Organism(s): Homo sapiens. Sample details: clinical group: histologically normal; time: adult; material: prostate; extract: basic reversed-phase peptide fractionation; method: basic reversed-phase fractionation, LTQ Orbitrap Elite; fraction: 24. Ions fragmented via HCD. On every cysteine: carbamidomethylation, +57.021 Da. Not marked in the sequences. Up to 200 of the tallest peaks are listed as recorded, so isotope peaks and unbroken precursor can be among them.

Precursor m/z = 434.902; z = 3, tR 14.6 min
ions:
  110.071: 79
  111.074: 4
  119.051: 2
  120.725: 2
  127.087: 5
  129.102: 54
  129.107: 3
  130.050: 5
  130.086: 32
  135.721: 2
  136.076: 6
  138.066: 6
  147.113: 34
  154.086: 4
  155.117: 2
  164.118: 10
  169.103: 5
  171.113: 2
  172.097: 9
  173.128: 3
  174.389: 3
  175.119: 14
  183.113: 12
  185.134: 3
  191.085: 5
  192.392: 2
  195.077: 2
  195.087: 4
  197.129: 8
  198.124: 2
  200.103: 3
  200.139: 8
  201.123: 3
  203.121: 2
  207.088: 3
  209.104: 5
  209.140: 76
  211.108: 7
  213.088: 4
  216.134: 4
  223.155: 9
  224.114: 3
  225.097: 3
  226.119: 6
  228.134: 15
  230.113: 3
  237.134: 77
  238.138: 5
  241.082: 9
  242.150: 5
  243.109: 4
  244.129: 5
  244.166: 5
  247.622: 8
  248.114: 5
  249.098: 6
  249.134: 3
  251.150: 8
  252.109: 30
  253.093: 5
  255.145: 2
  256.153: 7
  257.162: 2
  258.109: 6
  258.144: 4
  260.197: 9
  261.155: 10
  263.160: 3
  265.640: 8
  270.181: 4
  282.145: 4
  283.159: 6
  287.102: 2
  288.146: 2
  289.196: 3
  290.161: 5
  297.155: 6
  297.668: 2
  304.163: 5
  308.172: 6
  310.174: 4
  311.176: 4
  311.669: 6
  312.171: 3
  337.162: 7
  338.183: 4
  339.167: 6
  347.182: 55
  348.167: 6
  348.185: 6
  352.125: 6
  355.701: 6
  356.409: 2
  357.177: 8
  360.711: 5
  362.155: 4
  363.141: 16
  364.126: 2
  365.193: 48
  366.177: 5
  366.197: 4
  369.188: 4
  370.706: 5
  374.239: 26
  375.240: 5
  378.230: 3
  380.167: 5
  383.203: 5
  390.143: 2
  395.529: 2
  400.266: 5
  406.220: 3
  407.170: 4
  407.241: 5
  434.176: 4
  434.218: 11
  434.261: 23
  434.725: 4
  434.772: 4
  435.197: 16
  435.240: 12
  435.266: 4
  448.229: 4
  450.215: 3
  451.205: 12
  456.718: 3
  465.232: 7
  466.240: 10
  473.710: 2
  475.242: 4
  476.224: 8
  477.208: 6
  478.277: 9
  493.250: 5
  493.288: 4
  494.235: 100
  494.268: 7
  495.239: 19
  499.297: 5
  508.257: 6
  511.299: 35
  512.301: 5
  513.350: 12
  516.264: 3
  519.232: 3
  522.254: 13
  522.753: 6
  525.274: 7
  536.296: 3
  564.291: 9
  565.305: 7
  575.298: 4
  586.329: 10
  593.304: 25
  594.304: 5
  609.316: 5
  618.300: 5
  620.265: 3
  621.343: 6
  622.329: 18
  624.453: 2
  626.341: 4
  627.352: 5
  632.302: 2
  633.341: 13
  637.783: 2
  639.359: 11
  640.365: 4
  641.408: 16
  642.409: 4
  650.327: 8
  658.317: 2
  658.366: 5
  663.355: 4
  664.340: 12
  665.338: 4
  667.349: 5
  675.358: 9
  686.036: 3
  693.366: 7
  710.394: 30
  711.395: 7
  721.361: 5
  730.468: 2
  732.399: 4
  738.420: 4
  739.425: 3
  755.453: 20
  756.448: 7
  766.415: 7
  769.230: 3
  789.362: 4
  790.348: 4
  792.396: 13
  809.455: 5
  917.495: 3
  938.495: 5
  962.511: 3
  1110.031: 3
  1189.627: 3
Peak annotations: 147.113 -> y1 +K | 260.197 -> y2 +L | 374.239 -> y3 +N | 511.299 -> y4 +H | 256.153 -> y4(2+) | 639.359 -> y5 +Q | 710.394 -> y6 +A | 355.701 -> y6(2+) | 809.455 -> y7 +V | 237.134 -> b2 +HV | 365.193 -> b3 +Q | 494.235 -> b4 +E | 247.622 -> b4(2+) | 593.304 -> b5 +V | 297.155 -> b5(2+) | 664.340 -> b6 +A | 792.396 -> b7 +Q | 465.232 -> b8(2+) +H | 522.254 -> b9(2+) +N | 129.102 -> y1-H2O | 130.086 -> y1-NH3 | 493.288 -> y4-H2O | 494.268 -> y4-NH3 | 622.329 -> y5-NH3 | 311.669 -> y5-NH3(2+) | 693.366 -> y6-NH3 | 525.274 -> y9-NH3(2+) | 347.182 -> b3-H2O | 348.167 -> b3-NH3 | 476.224 -> b4-H2O | 477.208 -> b4-NH3 | 575.298 -> b5-H2O | 456.718 -> b8-NH3(2+) | 209.140 -> a2 | 466.240 -> a4 | 565.305 -> a5 | 171.113 -> internal VA | 200.103 -> internal AQ | 200.139 -> internal VQ-CO | 224.114 -> internal HN-CO | 228.134 -> internal VQ | 230.113 -> internal QE-CO | 252.109 -> internal HN | 258.109 -> internal QE | 337.162 -> internal AQH | 339.167 -> internal VQE-H2O | 357.177 -> internal VQE | 380.167 -> internal QHN | 451.205 -> internal AQHN | 493.250 -> internal QHNL | 110.071 -> imm(H) | 111.074 -> imm(H) isotope | 238.138 -> b2 isotope | 312.171 -> y5-NH3(2+) isotope | 348.185 -> b3-H2O isotope | 366.197 -> b3 isotope | 375.240 -> y3 isotope | 495.239 -> b4 isotope | 512.301 -> y4 isotope | 522.753 -> b9(2+) isotope | 594.304 -> b5 isotope | 640.365 -> y5 isotope | 665.338 -> b6 isotope | 711.395 -> y6 isotope
Leading candidate: HVQEVAQHNLK
Est. probability: 0.99
Explained intensity: 60%
Bonds covered: 9 of 10
Species: Homo sapiens
Measured neutral mass: 1301.684 Da
Order taken from the database: H1-V2